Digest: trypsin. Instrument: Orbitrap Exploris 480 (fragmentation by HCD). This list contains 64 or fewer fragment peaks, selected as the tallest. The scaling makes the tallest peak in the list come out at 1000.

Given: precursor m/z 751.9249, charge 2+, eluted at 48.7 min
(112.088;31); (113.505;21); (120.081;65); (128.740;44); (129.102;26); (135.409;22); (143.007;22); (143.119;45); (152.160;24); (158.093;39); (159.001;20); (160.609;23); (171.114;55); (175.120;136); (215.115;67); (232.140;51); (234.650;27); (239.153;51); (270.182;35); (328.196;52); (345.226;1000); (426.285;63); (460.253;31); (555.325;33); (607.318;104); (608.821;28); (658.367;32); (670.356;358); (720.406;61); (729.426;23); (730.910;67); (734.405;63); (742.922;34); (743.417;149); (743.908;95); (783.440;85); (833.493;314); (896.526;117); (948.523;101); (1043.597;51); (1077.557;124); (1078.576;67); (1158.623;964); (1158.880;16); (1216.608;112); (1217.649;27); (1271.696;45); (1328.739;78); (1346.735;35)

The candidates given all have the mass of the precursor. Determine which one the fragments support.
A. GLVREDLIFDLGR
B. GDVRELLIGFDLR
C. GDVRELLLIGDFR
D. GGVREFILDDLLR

Select A (GLVREDLIFDLGR). b and y ion matches: 20 for A, 8 for B, 8 for C and 2 for D.

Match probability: 0.99
Peak assignments:
y_1+	175.120
y_2+	232.140
y_3+	345.226
y_4+	460.253
y_5+	607.318
y_6+	720.406
y_7+	833.493
y_8+	948.523
y_9+	1077.557
b_2+	171.114
b_3+	270.182
b_4+	426.285
b_5+	555.325
b_6+	670.356
b_7+	783.440
b_8+	896.526
b_9+	1043.597
b_10+	1158.623
b_11+	1271.696
b_12+	1328.739
y_1-NH3+	158.093
y_2-NH3+	215.115
y_3-NH3+	328.196
y_10-NH3++	608.821
a_2+	143.119
precursor-H2O++	742.922
precursor-NH3++	743.417
immonium R-NH3	112.088
immonium F	120.081